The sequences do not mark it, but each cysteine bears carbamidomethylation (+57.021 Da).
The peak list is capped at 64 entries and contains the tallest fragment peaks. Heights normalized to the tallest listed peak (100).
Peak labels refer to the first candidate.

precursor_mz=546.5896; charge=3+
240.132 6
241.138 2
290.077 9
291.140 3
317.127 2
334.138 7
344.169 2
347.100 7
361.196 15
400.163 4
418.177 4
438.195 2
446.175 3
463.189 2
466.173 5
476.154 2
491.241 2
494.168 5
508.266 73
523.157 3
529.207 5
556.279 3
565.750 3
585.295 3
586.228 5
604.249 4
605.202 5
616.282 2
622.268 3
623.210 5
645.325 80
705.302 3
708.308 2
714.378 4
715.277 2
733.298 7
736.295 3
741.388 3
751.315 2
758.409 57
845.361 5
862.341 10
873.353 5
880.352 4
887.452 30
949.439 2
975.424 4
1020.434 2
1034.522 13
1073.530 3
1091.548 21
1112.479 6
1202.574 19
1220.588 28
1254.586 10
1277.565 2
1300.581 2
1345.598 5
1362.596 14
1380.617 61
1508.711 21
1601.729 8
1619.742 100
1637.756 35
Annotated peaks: {"361.196": "y2 +WR", "508.266": "y3 +F", "645.325": "y4 +H", "758.409": "y5 +L", "887.452": "y6 +E", "1034.522": "y7 +F", "1091.548": "y8 +G", "1220.588": "y9 +E", "1380.617": "y10 +C", "1508.711": "y11 +K", "418.177": "b3 +EKC", "751.315": "b6 +EGF", "880.352": "b7 +E", "565.750": "b9²⁺ +LH", "1277.565": "b10 +F", "344.169": "y2-NH3", "491.241": "y3-NH3", "741.388": "y5-NH3", "1073.530": "y8-H2O", "1202.574": "y9-H2O", "1362.596": "y10-H2O", "240.132": "b2-H2O", "400.163": "b3-H2O", "529.207": "b4-H2O", "586.228": "b5-H2O", "733.298": "b6-H2O", "862.341": "b7-H2O", "975.424": "b8-H2O", "1112.479": "b9-H2O", "1637.756": "precursor", "334.138": "int EGF", "347.100": "int CEG", "494.168": "int CEGF"}
First choice: EKCEGFELHFWR - 0.99
PTMs: only the fixed ones; Elemental formula: C75H104N20O20S; Theoretical neutral mass: 1636.7456 Da; Precursor error: +0.8 ppm; Protein: Testin (TES, Q9UGI8); Species: Homo sapiens; Precursor neutral mass: 1636.747 Da; Residues the ladder does not order: W11-R12

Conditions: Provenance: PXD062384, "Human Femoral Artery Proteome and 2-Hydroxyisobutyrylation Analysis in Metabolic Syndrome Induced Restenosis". The origin of the sample is Homo sapiens. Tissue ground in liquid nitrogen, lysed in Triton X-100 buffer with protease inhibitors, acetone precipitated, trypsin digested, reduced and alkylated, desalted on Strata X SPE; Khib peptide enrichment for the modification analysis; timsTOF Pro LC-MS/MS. Protease for the digest: trypsin. Note that the instrument was timsTOF Pro. Charge deconvolution was applied to those fragments whose charge was readable.